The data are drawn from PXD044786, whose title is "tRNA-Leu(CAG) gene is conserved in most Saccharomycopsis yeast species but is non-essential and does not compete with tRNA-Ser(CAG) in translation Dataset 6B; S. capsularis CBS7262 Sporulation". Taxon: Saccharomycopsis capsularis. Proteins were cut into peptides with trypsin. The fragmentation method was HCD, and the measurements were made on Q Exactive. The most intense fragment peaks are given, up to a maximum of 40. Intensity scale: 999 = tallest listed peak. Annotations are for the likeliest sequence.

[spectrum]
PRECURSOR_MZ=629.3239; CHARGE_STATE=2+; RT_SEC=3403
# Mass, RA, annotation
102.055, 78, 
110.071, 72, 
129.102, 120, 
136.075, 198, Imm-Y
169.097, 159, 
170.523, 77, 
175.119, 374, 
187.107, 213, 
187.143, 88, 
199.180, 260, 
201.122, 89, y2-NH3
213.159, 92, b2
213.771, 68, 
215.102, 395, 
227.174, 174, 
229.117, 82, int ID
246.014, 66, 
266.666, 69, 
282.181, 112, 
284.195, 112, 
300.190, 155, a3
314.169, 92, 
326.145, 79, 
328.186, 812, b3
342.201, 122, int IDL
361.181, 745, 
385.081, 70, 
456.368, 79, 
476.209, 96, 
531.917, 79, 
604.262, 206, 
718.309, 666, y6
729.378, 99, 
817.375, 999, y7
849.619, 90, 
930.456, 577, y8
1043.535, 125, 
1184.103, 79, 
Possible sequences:
- VIDLVEYVAKA + a calcium ion in place of two protons (+37.947 Da) (site open), 40%
- other, 60%
Measured neutral mass: 1256.633 Da